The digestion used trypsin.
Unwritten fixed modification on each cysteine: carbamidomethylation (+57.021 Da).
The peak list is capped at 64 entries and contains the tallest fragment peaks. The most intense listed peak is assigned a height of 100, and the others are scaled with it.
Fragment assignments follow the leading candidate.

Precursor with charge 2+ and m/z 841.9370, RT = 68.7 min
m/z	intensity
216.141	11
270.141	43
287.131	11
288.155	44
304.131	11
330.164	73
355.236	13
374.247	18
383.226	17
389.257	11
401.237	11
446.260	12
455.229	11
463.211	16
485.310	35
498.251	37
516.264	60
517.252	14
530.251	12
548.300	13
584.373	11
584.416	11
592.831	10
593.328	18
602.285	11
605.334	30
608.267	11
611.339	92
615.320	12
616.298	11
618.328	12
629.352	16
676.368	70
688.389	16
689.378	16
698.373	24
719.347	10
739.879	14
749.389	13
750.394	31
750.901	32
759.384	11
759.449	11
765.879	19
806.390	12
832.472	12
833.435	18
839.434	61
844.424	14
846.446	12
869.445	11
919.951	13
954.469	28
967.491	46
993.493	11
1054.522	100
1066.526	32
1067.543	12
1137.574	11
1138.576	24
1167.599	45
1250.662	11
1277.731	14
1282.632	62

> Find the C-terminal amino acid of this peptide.
K, that is, lysine.

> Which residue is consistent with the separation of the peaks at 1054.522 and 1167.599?
The gap is 113.077, which matches leucine or isoleucine (L/I), residue mass 113.084.

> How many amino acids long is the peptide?
Residue count: 15.

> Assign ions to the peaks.
y5	605.334
y6	676.368
y7	839.434
y8	967.491
y9	1054.522
y10	1167.599
y11	1282.632
y12(2+)	698.373
b3	288.155
b4	401.237
b5	516.264
b6	629.352
y13-H2O(2+)	739.879
b3-H2O	270.141
b4-H2O	383.226
b5-H2O	498.251
b6-H2O	611.339
precursor-NH3(2+)	833.435
internal-TLD	330.164

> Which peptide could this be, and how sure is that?
SVTLDLSQYAMDIVK [almost certain, 99%]

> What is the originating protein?
Stalled ribosome sensor GCN1 (GCN1, Q92616), residues 287 to 301.

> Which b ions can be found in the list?
b3, b4, b5 and b6.

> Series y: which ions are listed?
y5, y6, y7, y8, y9, y10, y11 and y12.

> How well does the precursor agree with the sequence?
Computed m/z 841.9371, giving -0.1 ppm error.